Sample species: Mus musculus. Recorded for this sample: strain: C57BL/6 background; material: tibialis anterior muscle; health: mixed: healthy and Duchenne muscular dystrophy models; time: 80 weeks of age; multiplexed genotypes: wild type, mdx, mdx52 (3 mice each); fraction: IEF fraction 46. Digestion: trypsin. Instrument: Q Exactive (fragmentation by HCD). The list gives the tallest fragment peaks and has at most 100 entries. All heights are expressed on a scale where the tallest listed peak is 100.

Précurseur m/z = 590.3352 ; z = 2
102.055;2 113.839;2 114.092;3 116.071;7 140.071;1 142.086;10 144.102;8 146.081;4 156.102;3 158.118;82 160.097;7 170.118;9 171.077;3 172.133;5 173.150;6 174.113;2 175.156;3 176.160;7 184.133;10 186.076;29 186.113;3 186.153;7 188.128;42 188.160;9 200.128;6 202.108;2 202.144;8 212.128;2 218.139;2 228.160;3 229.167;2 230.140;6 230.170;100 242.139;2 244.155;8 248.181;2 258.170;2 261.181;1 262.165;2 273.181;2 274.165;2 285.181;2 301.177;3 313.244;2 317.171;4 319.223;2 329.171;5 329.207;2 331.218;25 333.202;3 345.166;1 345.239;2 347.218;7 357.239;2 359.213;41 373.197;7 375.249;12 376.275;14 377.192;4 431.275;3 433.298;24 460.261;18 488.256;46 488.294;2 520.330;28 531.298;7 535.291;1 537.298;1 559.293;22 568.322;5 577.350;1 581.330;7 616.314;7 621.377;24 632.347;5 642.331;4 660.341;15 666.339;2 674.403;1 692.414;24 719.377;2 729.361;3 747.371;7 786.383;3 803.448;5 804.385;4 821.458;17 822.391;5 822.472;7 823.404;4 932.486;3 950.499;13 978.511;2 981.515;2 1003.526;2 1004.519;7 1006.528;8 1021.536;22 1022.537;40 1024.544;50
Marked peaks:
376.275,y1
433.298,y2
520.330,y3
621.377,y4
692.414,y5
821.458,y6
359.213,b1
488.256,b2
559.293,b3
660.341,b4
747.371,b5
674.403,y5-H2O
803.448,y6-H2O
642.331,b4-H2O
729.361,b5-H2O
786.383,b6-H2O
331.218,a1
460.261,a2
531.298,a3
632.347,a4
719.377,a5
581.330,parent-H2O^2
102.055,E immonium
230.170,cleaved tag
Candidate sequences:
* (+229.16)-EEATSGK(+229.16) - 99%
Molecular formula: C44[13C]8H88N10[15N]2O18; Mass error: +0.8 ppm; Backbone bonds with an ion: 6 of 6; Residues whose order the peaks leave open: none